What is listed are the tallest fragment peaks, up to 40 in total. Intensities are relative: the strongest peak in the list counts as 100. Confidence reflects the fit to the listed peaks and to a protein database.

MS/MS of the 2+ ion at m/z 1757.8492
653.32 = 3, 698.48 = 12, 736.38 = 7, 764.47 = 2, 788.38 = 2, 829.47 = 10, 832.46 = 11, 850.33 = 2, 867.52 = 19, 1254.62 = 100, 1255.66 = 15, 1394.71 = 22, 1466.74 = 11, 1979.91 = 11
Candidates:
- VSPLGNPAMPM(ox)PVPMPTLAMVLPGMEGMATAMMK | speculative
- VSPLGNPAMPMPVPM(ox)PTLAMVLPGMEGMATAMMK | speculative
- VSPLGNPAMPMPVPMPTLAM(ox)VLPGMEGMATAMMK | speculative
- VSPLGNPAM(ox)PMPVPMPTLAMVLPGMEGMATAMMK | speculative
The site of the modification is ambiguous.
Fragment annotation (top candidate):
ion	m/z
b8	736.38
b9-NH3	850.33
b9	867.52
y12	1254.62
y12 isotope	1255.66
y14	1466.74
y19	1979.91

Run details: Derived from Acidithiobacillus caldus. The protease used was trypsin. The data come from LTQ Orbitrap Elite. The fragment scans are low resolution (about ±0.5 m/z).